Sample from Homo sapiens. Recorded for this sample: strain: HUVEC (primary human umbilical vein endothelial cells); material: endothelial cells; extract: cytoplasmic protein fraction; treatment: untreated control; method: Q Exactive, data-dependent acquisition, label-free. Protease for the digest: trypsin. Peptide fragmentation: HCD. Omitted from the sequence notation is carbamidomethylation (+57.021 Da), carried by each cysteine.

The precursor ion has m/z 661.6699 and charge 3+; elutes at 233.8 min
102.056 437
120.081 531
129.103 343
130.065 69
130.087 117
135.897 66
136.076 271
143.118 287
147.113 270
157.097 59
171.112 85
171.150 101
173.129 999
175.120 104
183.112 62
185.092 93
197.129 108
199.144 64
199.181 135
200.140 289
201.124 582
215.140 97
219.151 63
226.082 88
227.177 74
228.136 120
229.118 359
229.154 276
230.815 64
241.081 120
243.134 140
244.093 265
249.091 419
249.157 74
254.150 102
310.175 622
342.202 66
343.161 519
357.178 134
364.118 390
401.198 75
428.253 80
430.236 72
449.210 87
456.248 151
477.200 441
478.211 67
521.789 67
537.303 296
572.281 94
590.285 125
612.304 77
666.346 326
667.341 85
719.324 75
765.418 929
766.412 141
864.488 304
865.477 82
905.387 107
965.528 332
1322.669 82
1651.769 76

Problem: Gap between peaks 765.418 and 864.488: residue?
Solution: Gap of 99.070 observed, consistent with residue mass 99.068 for valine (V).

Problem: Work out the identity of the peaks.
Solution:
147.113	y1
310.175	y2
537.303	y4
666.346	y5
765.418	y6
864.488	y7
965.528	y8
249.091	b2
364.118	b3
477.200	b4
590.285	b5
719.324	b6
905.387	b8
129.103	y1-18
130.087	y1-17
185.092	b2-64
572.281	b5-18
342.202	DLL internal
343.161	VEN internal
357.178	ENI internal
456.248	VENI internal
102.056	imm(E)
136.076	imm(Y)

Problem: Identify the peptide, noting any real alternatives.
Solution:
  M[Oxidation]TDLLEEGITVVENIYK	high

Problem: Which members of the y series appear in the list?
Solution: y1, y2, y4, y5, y6, y7 and y8.

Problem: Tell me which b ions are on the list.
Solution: b2, b3, b4, b5, b6 and b8.

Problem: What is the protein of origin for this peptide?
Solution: Syntaxin-binding protein 3 (STXBP3, O00186), residues 51 to 67.